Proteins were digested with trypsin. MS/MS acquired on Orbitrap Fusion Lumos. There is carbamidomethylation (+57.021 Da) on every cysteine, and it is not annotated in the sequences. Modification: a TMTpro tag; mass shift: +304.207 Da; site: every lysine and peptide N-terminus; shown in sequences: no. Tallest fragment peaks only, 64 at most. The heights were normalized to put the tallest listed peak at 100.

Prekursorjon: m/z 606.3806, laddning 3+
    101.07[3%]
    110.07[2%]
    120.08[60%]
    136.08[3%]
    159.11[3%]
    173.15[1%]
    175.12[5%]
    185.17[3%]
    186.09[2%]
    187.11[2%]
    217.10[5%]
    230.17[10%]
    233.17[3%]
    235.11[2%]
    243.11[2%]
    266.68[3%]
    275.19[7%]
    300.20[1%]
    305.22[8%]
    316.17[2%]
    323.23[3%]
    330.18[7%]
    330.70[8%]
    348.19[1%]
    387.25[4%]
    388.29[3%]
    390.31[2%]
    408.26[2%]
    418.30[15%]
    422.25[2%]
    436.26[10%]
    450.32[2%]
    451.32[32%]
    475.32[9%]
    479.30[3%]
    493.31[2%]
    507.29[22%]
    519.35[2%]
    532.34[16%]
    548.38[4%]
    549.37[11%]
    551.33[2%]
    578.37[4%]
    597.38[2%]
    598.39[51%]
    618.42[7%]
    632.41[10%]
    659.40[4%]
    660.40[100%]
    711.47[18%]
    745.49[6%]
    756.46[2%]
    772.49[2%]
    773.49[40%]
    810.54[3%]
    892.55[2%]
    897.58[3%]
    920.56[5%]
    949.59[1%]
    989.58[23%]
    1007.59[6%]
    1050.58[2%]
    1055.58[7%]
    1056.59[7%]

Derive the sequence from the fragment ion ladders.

The precursor at m/z 606.3806 with charge 3+ has a neutral mass of 1816.120 Da.

The y series is read from the C-terminus and starts from water plus a proton (19.018):
y1 451.32: +432.30 = K(+304.21)
y2 598.39: +147.07 = F
y3 711.47: +113.08 = L/I
y4 810.54: +99.07 = V
y5 897.58: +87.04 = S
Spacing between the final y ion and MH+: 919.55 = an open gap

In the b series, reading runs from the N-terminus and begins at a proton (1.007):
b1 418.30: +417.29 = L/I with the terminal +304.21
b2 475.32: +57.02 = G
b3 532.34: +57.02 = G
b4 660.40: +128.06 = Q
b5 773.49: +113.09 = L/I
b6 920.56: +147.07 = F
b7 1007.59: +87.03 = S

Peptide: LGGQLFSVIFK | calculated mass: 1816.111 Da. The steps do not tell L from I, so the letters chosen there are not shown by the ladders.

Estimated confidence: 0.99
Assignments:
ion	m/z
y(1)+ +K	451.32
y(2)+ +F	598.39
y(3)+ +I	711.47
y(4)+ +V	810.54
y(5)+ +S	897.58
b(1)+ +L	418.30
b(2)+ +G	475.32
b(3)+ +G	532.34
b(4)+ +Q	660.40
b(5)+ +L	773.49
b(6)+ +F	920.56
b(7)+ +S	1007.59
b(5)-NH3+	756.46
b(7)-H2O+	989.58
a(1)+	390.31
a(4)+	632.41
a(5)+	745.49
SV-CO internal	159.11
GQ internal	186.09
SV internal	187.11
FS-H2O internal	217.10
FS internal	235.11
GGQ internal	243.11
LFS-H2O internal	330.18
LFS internal	348.19
immonium Q	101.07
immonium F	120.08
tag ion	305.22